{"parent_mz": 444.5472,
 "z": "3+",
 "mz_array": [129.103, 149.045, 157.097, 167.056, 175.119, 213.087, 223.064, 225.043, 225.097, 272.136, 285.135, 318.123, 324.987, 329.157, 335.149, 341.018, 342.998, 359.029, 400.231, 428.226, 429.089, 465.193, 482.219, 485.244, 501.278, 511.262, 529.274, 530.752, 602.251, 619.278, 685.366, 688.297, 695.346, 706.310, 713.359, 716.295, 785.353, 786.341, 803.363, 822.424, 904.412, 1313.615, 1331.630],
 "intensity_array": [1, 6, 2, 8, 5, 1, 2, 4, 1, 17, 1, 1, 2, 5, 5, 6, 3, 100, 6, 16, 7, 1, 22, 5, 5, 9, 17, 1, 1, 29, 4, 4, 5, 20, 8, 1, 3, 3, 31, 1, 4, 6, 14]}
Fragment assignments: 129.103 is internal GV-28; 157.097 is internal GV; 175.119 is y1; 225.097 is internal SH; 272.136 is b2; 285.135 is internal HF; 318.123 is y2-17; 329.157 is b3; 335.149 is y2; 400.231 is a4; 428.226 is b4; 465.193 is y3-17; 482.219 is y3; 501.278 is a5; 511.262 is b5-18; 529.274 is b5; 530.752 is y9^2+; 602.251 is y4-17; 619.278 is y4; 685.366 is a7; 688.297 is y5-18; 695.346 is b7-18; 706.310 is y5; 713.359 is b7; 785.353 is y6-18; 786.341 is y6-17; 803.363 is y6; 904.412 is y7; 1331.630 is prec
Likeliest peptide: RN(deam)GVTPSHFC(cam)R
Posterior probability: 0.99
PTMs: deamidation on N2 and carbamidomethylation on C10 | Calculated mass: 1330.6201 Da | Precursor neutral mass: 1330.620 Da

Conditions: The study's record names Spodoptera frugiperda and Trichoplusia ni. Conditions of this sample: strain: High Five; material: cells; extract: tryptic peptides, high pH reversed-phase prefractionated; method: MaxQuant Andromeda peak list, HCD FTMS. Peptides were generated by digestion with trypsin. These are deconvoluted peaks, so an ion of higher charge, the precursor included, can appear at its 1+ m/z.